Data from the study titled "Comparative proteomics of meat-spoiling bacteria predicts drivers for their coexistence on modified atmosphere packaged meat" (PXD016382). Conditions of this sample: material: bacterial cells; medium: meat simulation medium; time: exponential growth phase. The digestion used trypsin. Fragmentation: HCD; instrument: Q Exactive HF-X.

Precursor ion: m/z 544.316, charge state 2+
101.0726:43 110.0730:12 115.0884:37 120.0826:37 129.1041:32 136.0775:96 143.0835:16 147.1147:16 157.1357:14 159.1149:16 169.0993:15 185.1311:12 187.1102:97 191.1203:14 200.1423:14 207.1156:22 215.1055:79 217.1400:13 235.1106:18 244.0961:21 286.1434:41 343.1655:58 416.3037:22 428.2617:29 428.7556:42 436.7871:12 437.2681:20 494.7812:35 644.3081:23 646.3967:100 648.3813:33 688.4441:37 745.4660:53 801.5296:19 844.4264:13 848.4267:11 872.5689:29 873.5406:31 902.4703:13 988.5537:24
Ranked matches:
1) VDQVTELRK: very high, 99%
Mods: none | Molecular formula: C46H82N14O16 | Explained intensity: 53% | Bonds covered: 6 of 8 | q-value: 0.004 | Source protein: Large ribosomal subunit protein uL10 (rplJ, A0AAW9JVB0) | Location: 36-44 | Taxon: Carnobacterium maltaromaticum | Observed mass: 1086.617 Da | Cleavage: one end was not made by the enzyme | Order not fixed by the main ion series: T5-E6, L7-R8
Annotation: 101.0726 = immonium Q, 129.1041 = y1-H2O, 147.1147 = y1, 187.1102 = a2, 215.1055 = b2, 244.0961 = int. DQ, 343.1655 = b3, 416.3037 = y3, 428.2617 = y7-H2O^2+, 428.7556 = y7-NH3^2+, 437.2681 = y7^2+, 494.7812 = y8^2+, 646.3967 = y5, 745.4660 = y6, 988.5537 = y8